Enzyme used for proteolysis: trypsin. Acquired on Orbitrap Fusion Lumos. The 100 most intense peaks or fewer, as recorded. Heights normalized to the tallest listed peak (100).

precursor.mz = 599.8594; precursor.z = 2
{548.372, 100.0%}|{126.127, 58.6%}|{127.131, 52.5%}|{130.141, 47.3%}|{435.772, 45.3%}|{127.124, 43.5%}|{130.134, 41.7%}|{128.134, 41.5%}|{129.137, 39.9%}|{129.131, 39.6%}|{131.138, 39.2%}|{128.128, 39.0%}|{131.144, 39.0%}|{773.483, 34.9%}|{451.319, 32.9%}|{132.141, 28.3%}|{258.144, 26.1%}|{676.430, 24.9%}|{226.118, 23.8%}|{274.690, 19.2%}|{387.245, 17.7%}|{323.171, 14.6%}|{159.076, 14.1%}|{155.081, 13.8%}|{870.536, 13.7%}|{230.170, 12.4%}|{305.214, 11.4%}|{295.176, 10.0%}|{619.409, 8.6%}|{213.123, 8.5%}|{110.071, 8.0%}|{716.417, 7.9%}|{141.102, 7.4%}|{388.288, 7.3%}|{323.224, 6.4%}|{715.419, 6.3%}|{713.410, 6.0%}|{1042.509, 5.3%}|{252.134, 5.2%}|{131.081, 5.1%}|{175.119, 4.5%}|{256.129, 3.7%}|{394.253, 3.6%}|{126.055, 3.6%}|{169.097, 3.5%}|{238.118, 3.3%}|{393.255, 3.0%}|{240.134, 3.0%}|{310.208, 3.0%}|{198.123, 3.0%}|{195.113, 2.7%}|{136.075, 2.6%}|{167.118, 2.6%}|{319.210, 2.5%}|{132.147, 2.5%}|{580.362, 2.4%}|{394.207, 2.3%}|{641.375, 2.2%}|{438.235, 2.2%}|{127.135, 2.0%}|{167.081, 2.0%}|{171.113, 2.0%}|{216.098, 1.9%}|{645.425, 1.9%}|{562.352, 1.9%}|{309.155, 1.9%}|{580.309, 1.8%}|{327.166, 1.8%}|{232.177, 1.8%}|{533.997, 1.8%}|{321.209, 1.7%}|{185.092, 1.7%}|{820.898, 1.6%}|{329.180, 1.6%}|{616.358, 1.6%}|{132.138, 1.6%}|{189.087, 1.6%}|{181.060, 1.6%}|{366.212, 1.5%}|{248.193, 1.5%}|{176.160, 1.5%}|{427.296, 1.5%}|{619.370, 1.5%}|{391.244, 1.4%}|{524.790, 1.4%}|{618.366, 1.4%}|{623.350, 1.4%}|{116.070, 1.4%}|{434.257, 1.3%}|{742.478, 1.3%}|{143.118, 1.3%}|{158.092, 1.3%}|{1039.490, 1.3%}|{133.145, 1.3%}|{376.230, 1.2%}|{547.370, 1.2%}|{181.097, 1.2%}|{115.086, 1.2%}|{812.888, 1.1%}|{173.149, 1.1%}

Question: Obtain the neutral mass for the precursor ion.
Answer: With 1.00728 as the proton mass, (m/z − 1.00728) × 2 = 1197.704 Da.

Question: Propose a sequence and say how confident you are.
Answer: SAVAPPGAPK[+304.2071]
Certainty: confident
Next best: none close

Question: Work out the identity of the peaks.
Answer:
mz,ion
126.127,tag reporter
127.124,tag reporter
127.131,tag reporter
127.135,tag reporter
128.128,tag reporter
128.134,tag reporter
129.131,tag reporter
129.137,tag reporter
130.134,tag reporter
130.141,tag reporter
131.138,tag reporter
131.144,tag reporter
132.138,tag reporter
132.141,tag reporter
132.147,tag reporter
133.145,tag reporter
141.102,internal AP-CO
143.118,internal AV-CO
155.081,internal PG
159.076,b2
167.118,internal PP-CO
169.097,internal AP
171.113,internal AV
195.113,internal PP
226.118,internal PGA
240.134,b3-H2O
252.134,internal PPG
258.144,b3
305.214,intact tag
323.171,internal APPG
329.180,b4
387.245,y5 2+
435.772,y6 2+
451.319,y1
548.372,y2
580.309,b7
619.409,y3
676.430,y4
773.483,y5
870.536,y6

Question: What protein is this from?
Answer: Eukaryotic peptide chain release factor GTP-binding subunit ERF3A (Gspt1, Q8R050), residues 199 to 208.